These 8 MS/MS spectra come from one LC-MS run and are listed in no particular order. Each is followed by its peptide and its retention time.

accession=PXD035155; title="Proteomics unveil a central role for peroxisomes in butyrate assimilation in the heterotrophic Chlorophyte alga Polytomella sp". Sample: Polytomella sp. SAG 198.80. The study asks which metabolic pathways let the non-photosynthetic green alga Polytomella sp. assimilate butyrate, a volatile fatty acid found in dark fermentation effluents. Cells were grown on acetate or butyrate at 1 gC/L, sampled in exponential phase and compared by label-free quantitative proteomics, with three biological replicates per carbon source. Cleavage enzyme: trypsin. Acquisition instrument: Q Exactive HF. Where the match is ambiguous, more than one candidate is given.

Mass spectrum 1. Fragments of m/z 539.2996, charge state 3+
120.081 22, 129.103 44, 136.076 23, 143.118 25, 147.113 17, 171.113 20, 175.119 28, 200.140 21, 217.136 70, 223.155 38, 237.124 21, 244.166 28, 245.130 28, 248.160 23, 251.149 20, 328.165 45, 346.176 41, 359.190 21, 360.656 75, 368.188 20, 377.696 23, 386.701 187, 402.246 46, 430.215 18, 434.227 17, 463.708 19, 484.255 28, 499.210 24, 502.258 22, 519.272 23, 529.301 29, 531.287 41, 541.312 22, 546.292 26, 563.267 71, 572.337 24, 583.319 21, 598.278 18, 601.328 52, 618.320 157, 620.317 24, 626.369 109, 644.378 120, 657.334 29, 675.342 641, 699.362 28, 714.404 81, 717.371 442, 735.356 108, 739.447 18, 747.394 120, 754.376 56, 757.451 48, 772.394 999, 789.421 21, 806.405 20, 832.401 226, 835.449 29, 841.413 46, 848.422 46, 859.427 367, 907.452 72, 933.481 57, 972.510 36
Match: AKVPFTISPGSEQVR (99%)
Peak annotations: 772.394 [y7]; 675.342 [y6]; 859.427 [y8]; 386.701 [y7^2]; 618.320 [y5]; 644.378 [b6]; 626.369 [b6-18]; 754.376 [y7-18]; 841.413 [y8-18]; 402.246 [y3]; 328.165 [int. PFT-18]; 531.287 [y4]; 346.176 [int. PFT]; 972.510 [y9]; 657.334 [y6-18]; 175.119 [y1]; 245.130 [int. PF]; 546.292 [int. PFTIS]; 377.696 [y7-18^2]; 120.081 [immonium F]; 200.140 [b2]; 739.447 [b7-18]; 430.215 [y8^2]
RT (min): 21.4

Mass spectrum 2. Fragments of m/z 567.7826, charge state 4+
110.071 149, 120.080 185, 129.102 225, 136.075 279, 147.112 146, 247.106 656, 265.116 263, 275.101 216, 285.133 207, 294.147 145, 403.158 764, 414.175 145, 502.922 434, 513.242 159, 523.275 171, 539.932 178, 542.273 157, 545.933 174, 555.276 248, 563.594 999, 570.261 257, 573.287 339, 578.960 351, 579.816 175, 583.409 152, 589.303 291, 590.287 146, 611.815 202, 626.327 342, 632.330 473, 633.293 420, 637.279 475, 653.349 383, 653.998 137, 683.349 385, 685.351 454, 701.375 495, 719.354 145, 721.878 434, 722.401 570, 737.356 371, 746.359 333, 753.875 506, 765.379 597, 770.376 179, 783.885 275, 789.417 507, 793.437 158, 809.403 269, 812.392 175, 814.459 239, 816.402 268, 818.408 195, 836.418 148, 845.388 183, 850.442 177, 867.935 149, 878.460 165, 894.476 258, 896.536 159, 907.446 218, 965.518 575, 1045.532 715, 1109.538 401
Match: EYQIVEHFLGSSLKDEVM(ox)K (99%)
Peak annotations: 403.158 [b3-18]; 765.379 [y6]; 753.875 [y13^2]; 701.375 [y6-64]; 637.279 [y5]; 685.351 [y12^2]; 721.878 [y13-64^2]; 502.922 [y13^3]; 1109.538 [y10]; 653.349 [y12-64^2]; 578.960 [y15^3]; 573.287 [y5-64]; 136.075 [immonium Y]; 809.403 [y14-18^2]; 265.116 [a2]; 555.276 [y10^2]; 814.459 [y7-64]; 129.102 [y1-18]; 275.101 [b2-18]; 611.815 [y11^2]; 818.408 [y14^2]; 120.080 [immonium F]; 579.816 [y11-64^2]; 545.933 [y14^3]; 523.275 [y10-64^2]; 878.460 [y7]; 513.242 [int. VEHF]; 110.071 [immonium H]; 867.935 [y15^2]; 147.112 [y1]; 414.175 [int. EHF]; 294.147 [y2]
RT (min): 38.4

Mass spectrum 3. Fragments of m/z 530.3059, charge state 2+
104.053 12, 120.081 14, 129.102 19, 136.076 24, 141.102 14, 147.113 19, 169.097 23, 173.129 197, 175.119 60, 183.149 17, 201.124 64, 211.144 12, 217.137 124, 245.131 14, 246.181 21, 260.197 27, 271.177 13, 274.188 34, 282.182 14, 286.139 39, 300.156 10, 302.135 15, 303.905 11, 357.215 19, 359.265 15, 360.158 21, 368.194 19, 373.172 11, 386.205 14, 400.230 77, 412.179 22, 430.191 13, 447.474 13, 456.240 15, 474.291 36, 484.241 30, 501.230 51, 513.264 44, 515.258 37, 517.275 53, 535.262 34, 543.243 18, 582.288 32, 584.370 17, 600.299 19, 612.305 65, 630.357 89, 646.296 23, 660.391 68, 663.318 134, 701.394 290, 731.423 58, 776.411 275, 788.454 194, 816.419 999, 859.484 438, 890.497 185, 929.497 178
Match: SIAGASVDVIK (99%)
Peak annotations: 859.484 [y9]; 173.129 [a2]; 788.454 [y8]; 660.391 [y6]; 201.124 [b2]; 731.423 [y7]; 474.291 [y4]; 260.197 [y2]; 357.215 [y7-18^2]; 147.113 [y1]; 129.102 [y1-18]; 359.265 [y3]; 302.135 [int. SVD]; 373.172 [int. ASVD]
RT (min): 20.4

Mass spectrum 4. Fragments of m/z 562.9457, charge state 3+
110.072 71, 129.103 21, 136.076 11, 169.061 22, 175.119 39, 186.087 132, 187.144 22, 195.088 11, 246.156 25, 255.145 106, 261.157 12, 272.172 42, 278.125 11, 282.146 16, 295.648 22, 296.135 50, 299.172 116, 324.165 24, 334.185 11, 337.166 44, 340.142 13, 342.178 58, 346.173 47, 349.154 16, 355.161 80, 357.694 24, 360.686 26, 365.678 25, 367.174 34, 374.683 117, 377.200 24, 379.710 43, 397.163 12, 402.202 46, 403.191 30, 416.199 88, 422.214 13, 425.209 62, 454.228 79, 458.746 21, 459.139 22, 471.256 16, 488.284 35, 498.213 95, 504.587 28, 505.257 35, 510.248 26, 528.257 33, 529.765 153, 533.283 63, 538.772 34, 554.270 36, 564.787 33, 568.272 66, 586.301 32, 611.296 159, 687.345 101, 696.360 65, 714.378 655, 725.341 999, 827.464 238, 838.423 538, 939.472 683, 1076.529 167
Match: TGHAMLHTLYGQAMR (99%)
Peak annotations: 725.341 [y6]; 939.472 [y8]; 838.423 [y7]; 1076.529 [y9]; 611.296 [b6]; 529.765 [y9-18^2]; 374.683 [b7^2]; 687.345 [y12-18^2]; 498.213 [b5]; 416.199 [b8-18^2]; 110.072 [immonium H]; 696.360 [y12^2]; 425.209 [b8^2]; 296.135 [b3]; 175.119 [y1]; 554.270 [b10-18^2]; 505.257 [y4]; 367.174 [b4]; 538.772 [y9^2]; 586.301 [y10-18^2]; 365.678 [b7-18^2]; 377.200 [y3]; 349.154 [int. YGQ]; 340.142 [int. HAM]; 397.163 [int. GHAM]; 278.125 [b3-18]; 195.088 [int. GH]; 136.076 [immonium Y]
Likely interfering peptide: GQLLPEQVNK/2 at m/z 563.32, with 186.087 [b2]; 261.157 [y2]; 299.172 [b3]; 488.284 [y4]; 714.378 [y6]; 827.464 [y7]
RT (min): 16.2

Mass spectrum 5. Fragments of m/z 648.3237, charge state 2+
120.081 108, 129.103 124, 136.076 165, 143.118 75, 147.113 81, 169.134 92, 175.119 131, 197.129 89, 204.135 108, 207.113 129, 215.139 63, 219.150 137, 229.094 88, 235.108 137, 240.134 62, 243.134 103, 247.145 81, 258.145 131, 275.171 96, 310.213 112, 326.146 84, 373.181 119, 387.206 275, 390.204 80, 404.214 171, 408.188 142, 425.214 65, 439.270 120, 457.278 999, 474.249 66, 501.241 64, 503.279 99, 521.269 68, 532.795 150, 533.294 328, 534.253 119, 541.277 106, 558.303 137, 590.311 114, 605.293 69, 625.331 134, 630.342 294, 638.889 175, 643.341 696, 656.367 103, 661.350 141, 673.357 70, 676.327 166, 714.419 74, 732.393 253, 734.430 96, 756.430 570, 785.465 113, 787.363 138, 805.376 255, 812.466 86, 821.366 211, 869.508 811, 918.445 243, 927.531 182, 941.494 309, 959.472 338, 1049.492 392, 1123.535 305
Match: FVMLEANESQK (99%)
Peak annotations: 1049.492 [y9]; 918.445 [y8]; 676.327 [y6]; 787.363 [y7-18]; 219.150 [a2]; 258.145 [y2-17]; 129.103 [y1-18]; 120.081 [immonium F]; 275.171 [y2]; 147.113 [y1]; 247.145 [b2]; 605.293 [y5]
Likely interfering peptide: NNPVLIGEPGVGK/2 at m/z 647.36, with 204.135 [y2]; 229.094 [b2]; 326.146 [b3]; 425.214 [b4]; 457.278 [y5]; 643.341 [y7]; 756.430 [y8]; 869.508 [y9]
RT (min): 21.1

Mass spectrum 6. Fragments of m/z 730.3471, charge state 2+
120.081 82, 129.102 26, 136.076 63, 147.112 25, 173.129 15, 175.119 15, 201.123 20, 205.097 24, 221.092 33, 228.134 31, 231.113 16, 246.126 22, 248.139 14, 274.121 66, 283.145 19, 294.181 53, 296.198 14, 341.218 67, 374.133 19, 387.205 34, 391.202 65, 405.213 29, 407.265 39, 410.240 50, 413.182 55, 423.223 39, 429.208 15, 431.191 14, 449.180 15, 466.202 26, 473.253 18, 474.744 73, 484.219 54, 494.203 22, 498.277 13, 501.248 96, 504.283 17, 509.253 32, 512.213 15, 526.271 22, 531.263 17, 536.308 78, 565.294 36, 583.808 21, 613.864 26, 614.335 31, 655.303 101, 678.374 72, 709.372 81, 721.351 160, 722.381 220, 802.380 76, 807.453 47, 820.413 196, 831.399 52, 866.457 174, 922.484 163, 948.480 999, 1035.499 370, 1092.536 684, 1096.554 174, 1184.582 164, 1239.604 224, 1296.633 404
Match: YGFGSPEWLEFK (99%)
Peak annotations: 948.480 [y7]; 1092.536 [y9]; 1296.633 [y11]; 1239.604 [y10]; 722.381 [y5]; 655.303 [int. PEWLE]; 120.081 [immonium F]; 536.308 [y4]; 802.380 [int. PEWLEF]; 474.744 [y7^2]; 136.076 [immonium Y]; 413.182 [int. PEW]; 484.219 [a5]; 294.181 [y2]; 423.223 [y3]; 221.092 [b2]; 509.253 [y8-18^2]; 405.213 [y3-18]; 129.102 [y1-18]; 147.112 [y1]; 205.097 [int. GF]; 494.203 [b5-18]; 512.213 [b5]
RT (min): 49.1

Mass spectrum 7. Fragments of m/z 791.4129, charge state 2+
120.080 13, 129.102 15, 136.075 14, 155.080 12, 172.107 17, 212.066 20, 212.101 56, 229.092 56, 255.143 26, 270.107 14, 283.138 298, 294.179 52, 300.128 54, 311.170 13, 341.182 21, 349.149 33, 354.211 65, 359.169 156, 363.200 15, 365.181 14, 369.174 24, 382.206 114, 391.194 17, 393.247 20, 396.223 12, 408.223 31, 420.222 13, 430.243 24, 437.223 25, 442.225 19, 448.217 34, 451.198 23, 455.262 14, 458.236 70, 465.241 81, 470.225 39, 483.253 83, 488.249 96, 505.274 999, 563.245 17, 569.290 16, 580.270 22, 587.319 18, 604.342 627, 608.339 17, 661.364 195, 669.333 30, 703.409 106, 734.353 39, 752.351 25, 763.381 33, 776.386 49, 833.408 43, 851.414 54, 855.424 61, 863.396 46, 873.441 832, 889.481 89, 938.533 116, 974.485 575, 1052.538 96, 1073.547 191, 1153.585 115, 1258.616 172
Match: (ac)-ALPGQVTPDGVPNFK (99%)
Peak annotations: 505.274 [y4]; 873.441 [y8]; 604.342 [y5]; 974.485 [y9]; 283.138 [int. PGQ]; 661.364 [y6]; 1073.547 [y10]; 359.169 [int. PNF]; 382.206 [int. PGQV]; 488.249 [y4-17]; 483.253 [int. PGQVT]; 458.236 [int. VPNF]; 855.424 [y8-18]; 212.101 [int. PN]; 294.179 [y2]; 776.386 [y7]; 408.223 [y3]; 669.333 [y13-18^2]; 437.223 [y8^2]; 369.174 [int. PDGV]; 580.270 [int. PDGVPN]; 587.319 [y5-17]; 608.339 [b6]; 391.194 [y3-17]; 129.102 [y1-18]; 363.200 [b4-18]; 270.107 [int. PDG]; 311.170 [int. VPN]; 120.080 [immonium F]; 396.223 [int. LPGQ]; 155.080 [int. PG]
RT (min): 40.4

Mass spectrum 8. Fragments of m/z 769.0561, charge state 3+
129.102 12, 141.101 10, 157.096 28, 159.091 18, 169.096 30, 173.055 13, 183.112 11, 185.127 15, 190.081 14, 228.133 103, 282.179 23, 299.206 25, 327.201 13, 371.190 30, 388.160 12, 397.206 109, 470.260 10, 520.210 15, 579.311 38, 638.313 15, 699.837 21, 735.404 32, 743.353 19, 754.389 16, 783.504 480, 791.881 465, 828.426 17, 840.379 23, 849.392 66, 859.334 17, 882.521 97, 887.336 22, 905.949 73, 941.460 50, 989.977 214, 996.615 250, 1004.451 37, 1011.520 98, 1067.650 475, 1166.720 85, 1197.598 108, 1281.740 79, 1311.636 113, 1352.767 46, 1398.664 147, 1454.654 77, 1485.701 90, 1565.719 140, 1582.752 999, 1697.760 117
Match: GVAVPALDPSSNWEFRPTSFK (99%)
Peak annotations: 1582.752 [y13]; 791.881 [y13^2]; 989.977 [y17^2]; 1398.664 [y11]; 1565.719 [y13-17]; 1697.760 [y14]; 1311.636 [y10]; 397.206 [int. PALD]; 1197.598 [y9]; 228.133 [b3]; 1011.520 [y8]; 1485.701 [y12]; 849.392 [y14^2]; 941.460 [y16^2]; 579.311 [y5]; 735.404 [y6]; 169.096 [int. PA]; 157.096 [b2]; 299.206 [a4]; 282.179 [int. PAL]; 840.379 [y14-18^2]; 699.837 [y11^2]; 743.353 [y12^2]; 159.091 [immonium W]; 185.127 [int. AL]; 327.201 [b4]; 129.102 [a2]; 388.160 [int. SNW]; 141.101 [int. PA-28]
RT (min): 43.5